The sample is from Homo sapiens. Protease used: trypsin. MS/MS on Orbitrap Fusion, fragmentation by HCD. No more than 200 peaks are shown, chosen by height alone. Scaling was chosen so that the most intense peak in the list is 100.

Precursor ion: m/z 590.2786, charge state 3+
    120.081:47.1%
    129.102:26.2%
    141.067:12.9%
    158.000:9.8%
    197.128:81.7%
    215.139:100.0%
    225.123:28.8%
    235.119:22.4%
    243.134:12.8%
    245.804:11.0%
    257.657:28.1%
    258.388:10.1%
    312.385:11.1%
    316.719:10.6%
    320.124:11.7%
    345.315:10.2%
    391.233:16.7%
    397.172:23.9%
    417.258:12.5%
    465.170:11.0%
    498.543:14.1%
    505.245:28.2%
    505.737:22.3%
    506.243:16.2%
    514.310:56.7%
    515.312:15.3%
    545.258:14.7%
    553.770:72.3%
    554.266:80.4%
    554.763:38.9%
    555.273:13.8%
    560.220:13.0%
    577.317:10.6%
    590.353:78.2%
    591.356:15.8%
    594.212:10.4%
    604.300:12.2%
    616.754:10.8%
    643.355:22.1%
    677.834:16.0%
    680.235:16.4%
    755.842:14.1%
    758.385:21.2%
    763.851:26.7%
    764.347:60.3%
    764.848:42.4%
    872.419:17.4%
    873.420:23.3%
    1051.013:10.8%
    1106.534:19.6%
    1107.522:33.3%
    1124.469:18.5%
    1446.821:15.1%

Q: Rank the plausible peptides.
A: ELGDFTPHDNEPGKGR
Confidence in the match: 98%
Other possibilities: -

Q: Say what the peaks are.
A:
  417.258 y_4
  514.310 y_5
  257.657 y_5++
  643.355 y_6
  872.419 y_8
  505.245 y_9++
  1106.534 y_10
  553.770 y_10++
  604.300 y_11++
  677.834 y_12++
  763.851 y_14++
  243.134 b_2
  545.258 y_10-NH3++
  225.123 b_2-H2O
  397.172 b_4-H2O
  215.139 a_2
  235.119 internal-PH
  320.124 internal-GDF
  120.081 imm(F)
  515.312 y_5 M+1

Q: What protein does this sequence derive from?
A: PAX3- and PAX7-binding protein 1 (PAXBP1, Q9Y5B6), residues 237 to 252.

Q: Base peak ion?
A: The peak at m/z 215.139 comes from a_2, that is, the first 2 residues (EL), charge 1+, minus CO.

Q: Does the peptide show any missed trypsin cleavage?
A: 1, after K14.

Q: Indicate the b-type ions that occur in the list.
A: b2.